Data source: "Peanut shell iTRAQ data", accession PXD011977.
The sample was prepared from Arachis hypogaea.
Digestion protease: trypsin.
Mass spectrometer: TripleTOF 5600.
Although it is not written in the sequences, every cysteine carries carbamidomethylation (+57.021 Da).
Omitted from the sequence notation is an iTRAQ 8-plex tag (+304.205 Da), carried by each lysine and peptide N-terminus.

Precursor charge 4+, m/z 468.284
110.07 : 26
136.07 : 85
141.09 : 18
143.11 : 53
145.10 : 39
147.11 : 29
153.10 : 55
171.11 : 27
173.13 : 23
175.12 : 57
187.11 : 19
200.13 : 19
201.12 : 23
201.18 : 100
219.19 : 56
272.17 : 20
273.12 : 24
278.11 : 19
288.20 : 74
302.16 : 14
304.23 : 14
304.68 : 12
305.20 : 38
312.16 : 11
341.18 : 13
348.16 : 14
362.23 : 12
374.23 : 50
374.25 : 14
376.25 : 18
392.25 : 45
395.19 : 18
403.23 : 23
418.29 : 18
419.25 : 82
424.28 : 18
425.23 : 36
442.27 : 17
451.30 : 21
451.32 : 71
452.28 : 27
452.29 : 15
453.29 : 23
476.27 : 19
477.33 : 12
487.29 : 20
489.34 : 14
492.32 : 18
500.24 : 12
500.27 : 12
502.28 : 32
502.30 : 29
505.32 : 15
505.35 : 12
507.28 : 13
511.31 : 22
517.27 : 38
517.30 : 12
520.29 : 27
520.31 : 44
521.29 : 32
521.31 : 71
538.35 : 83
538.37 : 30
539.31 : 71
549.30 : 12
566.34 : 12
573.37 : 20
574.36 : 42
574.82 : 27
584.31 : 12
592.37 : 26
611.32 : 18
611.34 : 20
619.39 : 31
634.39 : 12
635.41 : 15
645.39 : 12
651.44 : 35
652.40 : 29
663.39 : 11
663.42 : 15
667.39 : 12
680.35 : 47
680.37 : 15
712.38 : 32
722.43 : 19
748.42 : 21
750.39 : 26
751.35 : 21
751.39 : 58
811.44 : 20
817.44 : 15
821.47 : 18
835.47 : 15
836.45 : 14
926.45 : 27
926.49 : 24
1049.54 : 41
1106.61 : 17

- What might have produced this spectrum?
  NTVESITGIISK
Match confidence: 99%

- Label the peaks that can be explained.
  m/z 451.32: y1
m/z 538.35: y2
m/z 651.44: y3
m/z 419.25: b1
m/z 520.31: b2
m/z 748.42: b4
m/z 1106.61: b8
m/z 374.25: y4-17^2
m/z 453.29: y6-17^2
m/z 502.30: b2-18
m/z 817.44: b5-18

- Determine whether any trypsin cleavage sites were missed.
  No missed cleavages.